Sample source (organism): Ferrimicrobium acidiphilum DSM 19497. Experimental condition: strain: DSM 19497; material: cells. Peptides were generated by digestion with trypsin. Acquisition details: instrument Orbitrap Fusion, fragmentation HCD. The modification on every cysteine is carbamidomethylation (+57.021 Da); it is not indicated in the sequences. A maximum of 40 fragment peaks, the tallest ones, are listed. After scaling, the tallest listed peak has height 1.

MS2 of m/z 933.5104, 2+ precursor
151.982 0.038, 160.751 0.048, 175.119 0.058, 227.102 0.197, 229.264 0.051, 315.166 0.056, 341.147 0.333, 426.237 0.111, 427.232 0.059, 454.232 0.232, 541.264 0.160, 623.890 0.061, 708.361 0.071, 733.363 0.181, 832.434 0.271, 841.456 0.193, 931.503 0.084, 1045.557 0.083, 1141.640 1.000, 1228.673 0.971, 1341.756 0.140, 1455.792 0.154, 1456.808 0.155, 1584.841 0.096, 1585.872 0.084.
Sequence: LAPENISPLVVWLGSDR - 0.99
PTMs: none
Molecular formula: C85H136N22O25
Calculated monoisotopic mass: 1865.0047 Da
Error: +0.8 ppm
Share of listed intensity explained: 86%
Backbone bonds with an ion: 10 of 16
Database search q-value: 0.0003
Termini: one end was not made by the enzyme
Peak identities:
151.982 0.038 <n/a>, 160.751 0.048 <n/a>, 175.119 0.058 <y1>, 227.102 0.197 <internal PE>, 229.264 0.051 <n/a>, 315.166 0.056 <internal NIS>, 341.147 0.333 <internal PEN>, 426.237 0.111 <n/a>, 427.232 0.059 <n/a>, 454.232 0.232 <internal PENI>, 541.264 0.160 <internal PENIS>, 623.890 0.061 <n/a>, 708.361 0.071 <b7-17>, 733.363 0.181 <y6>, 832.434 0.271 <y7>, 841.456 0.193 <y15^2>, 931.503 0.084 <y8>, 1045.557 0.083 <n/a>, 1141.640 1.000 <y10>, 1228.673 0.971 <y11>, 1341.756 0.140 <y12>, 1455.792 0.154 <y13>, 1456.808 0.155 <n/a>, 1584.841 0.096 <y14>, 1585.872 0.084 <n/a>.